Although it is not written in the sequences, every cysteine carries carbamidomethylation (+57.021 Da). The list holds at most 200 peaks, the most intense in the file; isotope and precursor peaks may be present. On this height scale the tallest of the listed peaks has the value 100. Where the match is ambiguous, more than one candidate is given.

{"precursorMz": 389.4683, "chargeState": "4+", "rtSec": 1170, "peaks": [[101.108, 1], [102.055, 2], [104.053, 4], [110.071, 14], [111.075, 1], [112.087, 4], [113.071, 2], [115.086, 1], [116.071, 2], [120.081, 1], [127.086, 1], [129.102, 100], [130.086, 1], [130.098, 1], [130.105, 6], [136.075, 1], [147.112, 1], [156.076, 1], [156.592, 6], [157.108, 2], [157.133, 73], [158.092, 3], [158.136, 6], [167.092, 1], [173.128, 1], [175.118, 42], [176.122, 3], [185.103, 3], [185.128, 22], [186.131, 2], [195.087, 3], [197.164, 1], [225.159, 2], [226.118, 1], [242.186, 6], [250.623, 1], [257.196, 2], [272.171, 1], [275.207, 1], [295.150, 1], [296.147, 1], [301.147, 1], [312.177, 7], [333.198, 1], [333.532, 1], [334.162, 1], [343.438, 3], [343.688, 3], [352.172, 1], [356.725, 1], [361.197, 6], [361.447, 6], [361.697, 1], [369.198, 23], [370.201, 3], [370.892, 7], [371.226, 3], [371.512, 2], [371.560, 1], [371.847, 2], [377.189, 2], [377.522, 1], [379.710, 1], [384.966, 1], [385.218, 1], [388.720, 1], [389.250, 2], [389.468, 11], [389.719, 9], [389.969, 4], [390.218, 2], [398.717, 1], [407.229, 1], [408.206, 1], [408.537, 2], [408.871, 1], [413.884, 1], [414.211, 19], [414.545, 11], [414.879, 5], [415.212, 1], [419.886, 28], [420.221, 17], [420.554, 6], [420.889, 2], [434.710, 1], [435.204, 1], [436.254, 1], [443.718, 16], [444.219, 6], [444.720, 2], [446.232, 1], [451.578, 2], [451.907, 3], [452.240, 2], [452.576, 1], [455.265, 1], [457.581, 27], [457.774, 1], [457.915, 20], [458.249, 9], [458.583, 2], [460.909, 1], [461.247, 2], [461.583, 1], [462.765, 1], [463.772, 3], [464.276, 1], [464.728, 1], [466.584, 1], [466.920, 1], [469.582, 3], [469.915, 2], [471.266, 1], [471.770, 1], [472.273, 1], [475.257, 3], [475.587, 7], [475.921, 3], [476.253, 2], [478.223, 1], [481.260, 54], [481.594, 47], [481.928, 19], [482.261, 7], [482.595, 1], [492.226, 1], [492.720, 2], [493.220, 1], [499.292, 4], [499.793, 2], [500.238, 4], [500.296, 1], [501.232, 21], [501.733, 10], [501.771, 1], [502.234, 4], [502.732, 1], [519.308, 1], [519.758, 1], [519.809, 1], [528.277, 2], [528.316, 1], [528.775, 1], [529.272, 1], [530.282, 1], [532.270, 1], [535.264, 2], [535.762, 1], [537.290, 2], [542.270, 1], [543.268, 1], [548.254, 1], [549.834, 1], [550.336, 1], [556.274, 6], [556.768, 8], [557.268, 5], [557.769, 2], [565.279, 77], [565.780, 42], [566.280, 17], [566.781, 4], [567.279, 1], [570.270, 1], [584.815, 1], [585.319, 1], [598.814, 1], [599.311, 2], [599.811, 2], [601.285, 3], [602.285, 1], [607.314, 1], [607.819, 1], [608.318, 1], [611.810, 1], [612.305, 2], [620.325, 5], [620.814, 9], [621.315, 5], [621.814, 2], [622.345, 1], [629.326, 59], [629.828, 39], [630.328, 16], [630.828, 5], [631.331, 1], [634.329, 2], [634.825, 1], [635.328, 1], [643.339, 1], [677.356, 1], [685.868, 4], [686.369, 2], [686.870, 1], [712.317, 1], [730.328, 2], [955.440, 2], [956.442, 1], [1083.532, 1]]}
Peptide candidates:
1) LALKKDRETMGHR - almost certain
Modifications: none; Molecular formula: C65H115N23O19S; Calculated monoisotopic mass: 1553.8460 Da; Bond coverage: 12 of 12
Peak identities:
- 175.12: y1 +R
- 312.18: y2 +H
- 156.59: y2++
- 369.20: y3 +G
- 185.10: y3++
- 500.24: y4 +M
- 250.62: y4++
- 601.29: y5 +T
- 301.15: y5++
- 730.33: y6 +E
- 443.72: y7++ +R
- 296.15: y7+++
- 501.23: y8++ +D
- 565.28: y9++ +K
- 377.19: y9+++
- 629.33: y10++ +K
- 419.89: y10+++
- 685.87: y11++ +L
- 457.58: y11+++
- 343.44: y11++++
- 481.26: y12+++ +A
- 361.20: y12++++
- 185.13: b2 +LA
- 528.32: b9++
- 622.35: b11++ +MG
- 157.11: y1-H2O
- 158.09: y1-NH3
- 295.15: y2-NH3
- 352.17: y3-NH3
- 712.32: y6-H2O
- 434.71: y7-H2O++
- 435.20: y7-NH3++
- 492.23: y8-H2O++
- 492.72: y8-NH3++
- 556.27: y9-H2O++
- 556.77: y9-NH3++
- 620.33: y10-H2O++
- 620.81: y10-NH3++
- 677.36: y11-NH3++
- 519.31: b9-H2O++
- 157.13: a2
- 384.97: prec-H2O++++
- 389.47: prec++++
- 167.09: int. GH-CO
- 195.09: int. GH
- 242.19: int. LK
- 257.20: int. KK
- 529.27: int. KDRE
- 101.11: immonium K
- 102.06: immonium E
- 104.05: immonium M
- 110.07: immonium H
- 112.09: immonium R-NH3
- 111.08: immonium H M+1
- 158.14: a2 M+1
- 176.12: y1 M+1
- 186.13: b2 M+1
- 343.69: y11++++ M+1
- 361.45: y12++++ M+1
- 361.70: y12++++ M+2
- 370.20: y3 M+1
- 377.52: y9+++ M+1
- 385.22: prec-H2O++++ M+1
- 389.72: prec++++ M+1
- 389.97: prec++++ M+2
- 390.22: prec++++ M+3
- 420.22: y10+++ M+1
- 420.55: y10+++ M+2
- 420.89: y10+++ M+3
- 444.22: y7++ M+1
- 444.72: y7++ M+2
- 457.92: y11+++ M+1
- 458.25: y11+++ M+2
- 458.58: y11+++ M+3
- 481.59: y12+++ M+1
- 481.93: y12+++ M+2
- 482.26: y12+++ M+3
- 493.22: y8-NH3++ M+1
- 501.73: y8++ M+1
- 502.23: y8++ M+2
- 502.73: y8++ M+3
- 519.81: b9-H2O++ M+1
- 557.27: y9-NH3++ M+1
- 557.77: y9-NH3++ M+2
- 565.78: y9++ M+1
- 566.28: y9++ M+2
- 566.78: y9++ M+3
- 602.29: y5 M+1
- 621.32: y10-NH3++ M+1
- 621.81: y10-NH3++ M+2
- 629.83: y10++ M+1
- 630.33: y10++ M+2
- 630.83: y10++ M+3
- 686.37: y11++ M+1
- 686.87: y11++ M+2

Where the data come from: Source species: Homo sapiens. Digestion was done with trypsin. The data were collected using HCD fragmentation.